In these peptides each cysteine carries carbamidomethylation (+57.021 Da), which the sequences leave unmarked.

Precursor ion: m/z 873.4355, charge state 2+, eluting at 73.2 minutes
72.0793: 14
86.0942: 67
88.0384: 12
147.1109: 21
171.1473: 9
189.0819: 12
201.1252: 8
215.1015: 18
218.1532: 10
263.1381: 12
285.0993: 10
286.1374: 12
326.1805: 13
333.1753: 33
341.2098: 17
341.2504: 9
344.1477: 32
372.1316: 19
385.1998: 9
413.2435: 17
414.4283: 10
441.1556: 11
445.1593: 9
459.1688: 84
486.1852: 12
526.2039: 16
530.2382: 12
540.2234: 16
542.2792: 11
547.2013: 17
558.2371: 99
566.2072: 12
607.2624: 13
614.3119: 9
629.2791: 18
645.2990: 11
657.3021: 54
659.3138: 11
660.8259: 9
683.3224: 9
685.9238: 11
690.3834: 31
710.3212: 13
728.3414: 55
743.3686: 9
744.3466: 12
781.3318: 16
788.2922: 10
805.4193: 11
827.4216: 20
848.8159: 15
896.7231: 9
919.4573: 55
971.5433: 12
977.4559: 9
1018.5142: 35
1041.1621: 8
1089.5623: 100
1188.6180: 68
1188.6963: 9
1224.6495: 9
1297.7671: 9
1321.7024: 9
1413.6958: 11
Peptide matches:
1. DDIDVVAVNDPFIDAK (near certain, 99%)
Modified residues: none
Elemental formula: C77H120N18O28
Monoisotopic mass: 1744.8519 Da
Error: +2.6 ppm
Share of listed intensity explained: 64%
Bonds covered: 11 of 15
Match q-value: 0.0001
Protein: Glyceraldehyde-3-phosphate dehydrogenase (L484_023933, W9R0D7)
Location: 126-141
Neutral mass: 1744.856 Da
Order not fixed by the main ion series: D1-I3, P11-I13
What each peak is:
147.11: y1
218.15: y2
333.18: y3
690.38: y6
805.42: y7
919.46: y8
1018.51: y9
1089.56: y10
1188.62: y11
344.15: b3
459.17: b4
558.24: b5
657.30: b6
728.34: b7
827.42: b8
1413.70: b13
201.13: y2-NH3
441.16: b4-H2O
540.22: b5-H2O
88.04: a1
215.10: internal DV
72.08: imm. V
86.09: imm. L/I

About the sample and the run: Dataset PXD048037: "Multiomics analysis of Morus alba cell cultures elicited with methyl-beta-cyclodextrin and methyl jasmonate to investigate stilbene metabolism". Species of origin: Morus alba. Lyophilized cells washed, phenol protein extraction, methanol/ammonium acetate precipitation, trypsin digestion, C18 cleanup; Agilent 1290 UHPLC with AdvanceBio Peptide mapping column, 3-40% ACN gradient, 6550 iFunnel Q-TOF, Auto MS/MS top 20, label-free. Recorded for this sample: material: suspension culture cells; extract: total protein, phenol extraction, tryptic digest. Peptides were produced with trypsin as the protease. Fragmentation by CID; spectra measured on 6550 iFunnel Q-TOF LC/MS.